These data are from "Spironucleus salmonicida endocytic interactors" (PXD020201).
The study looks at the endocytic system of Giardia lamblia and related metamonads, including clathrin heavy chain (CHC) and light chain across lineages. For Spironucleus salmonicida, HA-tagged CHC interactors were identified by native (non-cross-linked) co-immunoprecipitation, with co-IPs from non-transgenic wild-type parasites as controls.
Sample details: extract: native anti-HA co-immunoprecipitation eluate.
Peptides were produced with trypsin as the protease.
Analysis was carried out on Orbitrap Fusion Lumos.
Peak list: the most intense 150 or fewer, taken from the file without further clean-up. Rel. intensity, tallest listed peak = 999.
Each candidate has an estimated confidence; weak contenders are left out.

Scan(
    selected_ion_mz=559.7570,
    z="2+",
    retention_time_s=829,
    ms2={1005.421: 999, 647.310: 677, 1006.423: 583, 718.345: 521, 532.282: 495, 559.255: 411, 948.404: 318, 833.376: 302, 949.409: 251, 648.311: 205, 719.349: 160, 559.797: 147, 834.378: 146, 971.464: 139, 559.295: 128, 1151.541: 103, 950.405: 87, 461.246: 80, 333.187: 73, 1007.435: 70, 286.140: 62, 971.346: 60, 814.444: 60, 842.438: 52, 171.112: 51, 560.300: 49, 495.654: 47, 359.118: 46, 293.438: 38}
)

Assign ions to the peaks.
333.187 → y3 +ASR
461.246 → y4 +Q
532.282 → y5 +A
647.310 → y6 +D
718.345 → y7 +A
833.376 → y8 +D
948.404 → y9 +D
1005.421 → y10 +G
171.112 → b2 +LG
286.140 → b3 +D
359.118 → internal-GDDA
648.311 → y6 M+1
719.349 → y7 M+1
834.378 → y8 M+1
949.409 → y9 M+1
950.405 → y9 M+2
1006.423 → y10 M+1
1007.435 → y10 M+2

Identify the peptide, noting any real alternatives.
LGDDADAQASR (99%)

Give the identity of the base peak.
The peak at m/z 1005.421 belongs to y10, i.e. the last 10 residues (GDDADAQASR), charge 1+.

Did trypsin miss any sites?
None present.